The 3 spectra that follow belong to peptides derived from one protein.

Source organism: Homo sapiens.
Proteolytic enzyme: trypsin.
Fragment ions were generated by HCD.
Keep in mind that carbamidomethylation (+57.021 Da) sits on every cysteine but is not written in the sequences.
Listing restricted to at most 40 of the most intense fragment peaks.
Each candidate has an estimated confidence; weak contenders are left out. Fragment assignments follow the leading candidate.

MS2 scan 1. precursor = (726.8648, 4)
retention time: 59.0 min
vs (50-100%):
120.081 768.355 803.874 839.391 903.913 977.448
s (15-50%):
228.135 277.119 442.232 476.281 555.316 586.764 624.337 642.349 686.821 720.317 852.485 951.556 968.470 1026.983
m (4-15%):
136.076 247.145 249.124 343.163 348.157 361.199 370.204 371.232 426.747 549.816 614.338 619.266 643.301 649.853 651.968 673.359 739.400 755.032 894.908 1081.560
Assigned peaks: y5 = 619.266, y6 = 720.317, y10++ = 586.764, y11++ = 643.301, y12++ = 686.821, y13++ = 768.355, y14++ = 803.874, y15++ = 839.391, y16++ = 903.913, y17++ = 977.448, y17+++ = 651.968, y18++ = 1026.983, y20+++ = 755.032, b2 = 228.135, b3 = 343.163, b4 = 442.232, b5 = 555.316, b6 = 642.349, b7 = 739.400, b8 = 852.485, b9 = 951.556, y16-H2O++ = 894.908, b6-H2O = 624.337, int VF = 247.145, int FE-CO = 249.124, int FE = 277.119, int FEA = 348.157, imm. F = 120.081, imm. Y = 136.076
What it could be: {"VQDVISPIVFEAAYSLSEHVTGEEER": 0.99}

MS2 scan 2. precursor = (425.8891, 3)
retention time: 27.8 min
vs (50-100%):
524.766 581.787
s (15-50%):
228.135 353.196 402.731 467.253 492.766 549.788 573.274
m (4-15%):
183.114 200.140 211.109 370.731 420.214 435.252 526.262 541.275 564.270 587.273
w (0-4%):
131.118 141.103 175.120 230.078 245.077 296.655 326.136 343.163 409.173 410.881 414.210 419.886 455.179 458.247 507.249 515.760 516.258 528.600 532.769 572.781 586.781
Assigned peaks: y1 = 175.120, y4++ = 296.655, y5++ = 353.196, y6++ = 402.731, y7++ = 467.253, y8++ = 524.766, y9++ = 581.787, b2 = 228.135, b3 = 343.163, y6-CH4SO++ = 370.731, y7-CH4SO++ = 435.252, y7-H2O++ = 458.247, y8-CH4SO++ = 492.766, y8-H2O++ = 515.760, y9-CH4SO++ = 549.788, y9-H2O++ = 572.781, y9-NH3++ = 573.274, b2-NH3 = 211.109, b3-NH3 = 326.136, b4-NH3 = 455.179, a2 = 200.140, precursor-H2O+++ = 419.886, precursor-NH3+++ = 420.214, int ND = 230.078, int DE = 245.077
What it could be: {"LNDEVIM[+15.9949]NRR": 0.99}

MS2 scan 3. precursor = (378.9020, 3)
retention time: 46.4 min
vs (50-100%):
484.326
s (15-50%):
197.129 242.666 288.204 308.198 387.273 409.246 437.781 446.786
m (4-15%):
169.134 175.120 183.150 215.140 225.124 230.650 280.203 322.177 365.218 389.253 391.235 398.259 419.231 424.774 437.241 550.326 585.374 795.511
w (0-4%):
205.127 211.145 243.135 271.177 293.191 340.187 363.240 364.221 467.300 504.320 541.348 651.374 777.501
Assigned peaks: y1 = 175.120, y2 = 288.204, y3 = 387.273, y4 = 484.326, y4++ = 242.666, y5 = 585.374, y5++ = 293.191, y7 = 795.511, y7++ = 398.259, y8++ = 446.786, b2 = 243.135, b3 = 340.187, b4 = 437.241, b5 = 550.326, b6 = 651.374, y2-NH3 = 271.177, y4-NH3 = 467.300, y7-H2O = 777.501, y7-H2O++ = 389.253, y8-H2O++ = 437.781, b2-H2O = 225.124, b3-H2O = 322.177, b4-H2O = 419.231, a2 = 215.140, a4 = 409.246, int PV-CO = 169.134, int LP-CO = 183.150, int PV = 197.129, int LP = 211.145, int LPP = 308.198
What it could be: {"ELPPLTPVLR": 0.99}

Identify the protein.
Integrin alpha-9 (ITGA9, Q13797).

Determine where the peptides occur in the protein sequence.
LNDEVIMNRR (234-243), VQDVISPIVFEAAYSLSEHVTGEEER (566-591), ELPPLTPVLR (592-601).

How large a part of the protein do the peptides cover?
46/1035 residues (4%).